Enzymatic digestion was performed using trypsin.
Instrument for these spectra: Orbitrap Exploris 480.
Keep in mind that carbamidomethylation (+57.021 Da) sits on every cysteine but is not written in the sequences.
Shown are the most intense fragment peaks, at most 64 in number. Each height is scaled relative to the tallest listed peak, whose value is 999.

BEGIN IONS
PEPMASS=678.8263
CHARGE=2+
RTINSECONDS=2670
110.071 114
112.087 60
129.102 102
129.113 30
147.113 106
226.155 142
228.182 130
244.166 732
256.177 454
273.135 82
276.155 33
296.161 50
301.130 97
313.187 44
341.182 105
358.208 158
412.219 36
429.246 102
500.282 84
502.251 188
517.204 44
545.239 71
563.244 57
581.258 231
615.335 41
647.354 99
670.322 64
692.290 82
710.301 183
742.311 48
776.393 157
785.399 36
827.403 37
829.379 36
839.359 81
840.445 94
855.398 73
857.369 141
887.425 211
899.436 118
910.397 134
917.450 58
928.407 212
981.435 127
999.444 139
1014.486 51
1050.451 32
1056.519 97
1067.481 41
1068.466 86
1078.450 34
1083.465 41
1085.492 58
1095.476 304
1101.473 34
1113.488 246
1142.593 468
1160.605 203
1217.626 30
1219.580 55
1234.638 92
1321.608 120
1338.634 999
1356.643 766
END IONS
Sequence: HYSEPQLPEEK
ID confidence: high
Modified residues: none | Formula: C60H89N15O21 | Error: +1.7 ppm | Share of listed intensity explained: 22% | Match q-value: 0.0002 | Measured neutral mass: 1355.638 Da | Order not shown by the fragments: S3-E4, P5-Q6, P8-E9
Fragment assignments: 110.071 is imm(H) | 129.102 is y1-H2O | 147.113 is y1 | 273.135 is a2 | 276.155 is y2 | 301.130 is b2 | 502.251 is y4 | 517.204 is b4 | 615.335 is y5 | 742.311 is b6 | 827.403 is a7 | 840.445 is y7 | 855.398 is b7 | 1056.519 is y9 | 1219.580 is y10 | 1356.643 is p